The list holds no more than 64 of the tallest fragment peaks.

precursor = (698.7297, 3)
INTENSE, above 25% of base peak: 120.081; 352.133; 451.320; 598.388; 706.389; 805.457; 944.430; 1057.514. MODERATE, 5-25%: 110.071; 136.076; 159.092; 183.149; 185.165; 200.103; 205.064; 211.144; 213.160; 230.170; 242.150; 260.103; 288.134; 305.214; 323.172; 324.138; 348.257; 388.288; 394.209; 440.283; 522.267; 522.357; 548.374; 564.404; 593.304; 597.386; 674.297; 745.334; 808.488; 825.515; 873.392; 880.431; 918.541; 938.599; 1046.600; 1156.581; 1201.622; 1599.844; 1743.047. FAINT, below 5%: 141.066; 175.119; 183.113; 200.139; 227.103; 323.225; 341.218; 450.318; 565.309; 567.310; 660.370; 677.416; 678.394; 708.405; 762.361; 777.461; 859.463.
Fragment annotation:
* 451.320 = y1 +K[TMTpro]
* 598.388 = y2 +F
* 825.515 = y4 +QV
* 938.599 = y5 +L
* 1743.047 = y14
* 205.064 = b2 +M[Oxidation]G
* 352.133 = b3 +F
* 674.297 = b7
* 745.334 = b8 +A
* 873.392 = b9 +Q
* 944.430 = b10 +A
* 1057.514 = b11 +L
* 1156.581 = b12 +V
* 808.488 = y4-NH3
* 141.066 = b2-CH4SO
* 288.134 = b3-CH4SO
* 880.431 = b10-CH4SO
* 324.138 = a3
* 185.165 = int LV-CO
* 200.103 = int AQ
* 213.160 = int LV
* 242.150 = int LQ
* 323.172 = int PPGA
* 341.218 = int VLQ
* 394.209 = int PPGAA
* 440.283 = int VLQV
* 522.267 = int PPGAAQ
* 120.081 = Imm-F
* 305.214 = intact tag
Best match: M[Oxidation]GFPPGAAQALVLQVFK[TMTpro]
Reliability: 99%
Modified residues: oxidation on M1 and a TMTpro tag on K17; Formula: C92[13C]7H157N21[15N]2O24S; Monoisotopic mass: 2093.1668 Da; Mass error: +0.2 ppm; Neutral mass: 2093.167 Da; Residues the ladder does not order: M1-G2, P4-A7, Q14-V15

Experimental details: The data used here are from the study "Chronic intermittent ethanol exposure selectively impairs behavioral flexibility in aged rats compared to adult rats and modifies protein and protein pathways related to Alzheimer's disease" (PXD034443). The biological source of the sample is Rattus norvegicus. The sample: material: hippocampus; time: young adult (8 weeks old at start); tmt mix: ethanol gavage and water gavage rats; fraction: 15. Enzyme used for proteolysis: trypsin. Which instrument? Q Exactive HF.